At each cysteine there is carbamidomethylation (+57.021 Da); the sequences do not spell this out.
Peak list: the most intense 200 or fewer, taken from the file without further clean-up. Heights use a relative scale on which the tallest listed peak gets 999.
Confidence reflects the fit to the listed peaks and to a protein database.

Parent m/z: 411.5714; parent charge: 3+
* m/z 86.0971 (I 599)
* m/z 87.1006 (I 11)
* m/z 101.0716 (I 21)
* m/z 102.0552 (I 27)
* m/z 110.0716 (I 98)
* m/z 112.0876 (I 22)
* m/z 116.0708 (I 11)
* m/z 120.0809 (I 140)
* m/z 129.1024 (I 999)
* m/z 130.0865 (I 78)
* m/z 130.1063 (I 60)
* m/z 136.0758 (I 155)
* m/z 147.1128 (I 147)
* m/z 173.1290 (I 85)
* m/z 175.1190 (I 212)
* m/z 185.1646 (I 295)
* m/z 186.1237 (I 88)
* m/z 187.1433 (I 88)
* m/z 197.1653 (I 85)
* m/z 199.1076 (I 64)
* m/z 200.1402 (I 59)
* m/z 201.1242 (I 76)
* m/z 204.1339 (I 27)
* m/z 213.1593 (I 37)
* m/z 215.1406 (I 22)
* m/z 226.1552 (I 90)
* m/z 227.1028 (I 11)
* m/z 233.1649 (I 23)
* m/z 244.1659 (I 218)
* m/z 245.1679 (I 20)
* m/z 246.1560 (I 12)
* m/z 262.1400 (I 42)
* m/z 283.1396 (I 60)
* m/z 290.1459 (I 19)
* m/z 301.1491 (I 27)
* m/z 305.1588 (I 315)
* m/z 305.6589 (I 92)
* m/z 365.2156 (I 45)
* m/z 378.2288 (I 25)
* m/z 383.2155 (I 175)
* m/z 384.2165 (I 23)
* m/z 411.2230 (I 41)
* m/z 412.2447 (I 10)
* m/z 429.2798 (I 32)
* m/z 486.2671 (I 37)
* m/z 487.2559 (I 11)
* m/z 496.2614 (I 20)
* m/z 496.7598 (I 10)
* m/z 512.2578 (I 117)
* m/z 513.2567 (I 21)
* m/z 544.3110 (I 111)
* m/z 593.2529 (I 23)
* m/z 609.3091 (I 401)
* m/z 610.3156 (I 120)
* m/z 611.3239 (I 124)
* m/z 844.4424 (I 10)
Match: KIFDGKDGKPK (prob. 0.99)
PTMs: none; Precursor mass error: -0.1 ppm; Share of listed intensity explained: 48%; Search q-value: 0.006; Order not fixed by the main ion series: K1-I2, G5-K6, G8-K9
Annotation: 147.1128 y1, 244.1659 y2, 429.2798 y4, 215.1406 y4(2+), 544.3110 y5, 365.2156 y7(2+), 844.4424 y8, 496.2614 y9(2+), 129.1024 y1-H2O, 130.0865 y1-NH3, 226.1552 y2-H2O, 186.1237 b3-H2O(2+), 486.2671 b4-H2O, 487.2559 b4-NH3, 301.1491 int(DGK), 86.0971 Imm-L/I, 120.0809 Imm-F, 87.1006 Imm-L/I iso1, 130.1063 y1-H2O iso1, 245.1679 y2 iso1, 496.7598 y9(2+) iso1

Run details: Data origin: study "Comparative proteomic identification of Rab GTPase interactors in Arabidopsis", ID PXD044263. This sample is of Arabidopsis thaliana origin. Sample conditions: strain: Col-0; material: roots; treatment: naphthyl acetic acid; dose: 5 µM; time: 3 days after treatment (17 days growth); medium: 0.3x Murashige and Skoog, 1% sucrose, liquid; extract: anti-GFP co-immunoprecipitation of crosslinked microsomes. Peptides were generated by digestion with trypsin. Measured on Q Exactive.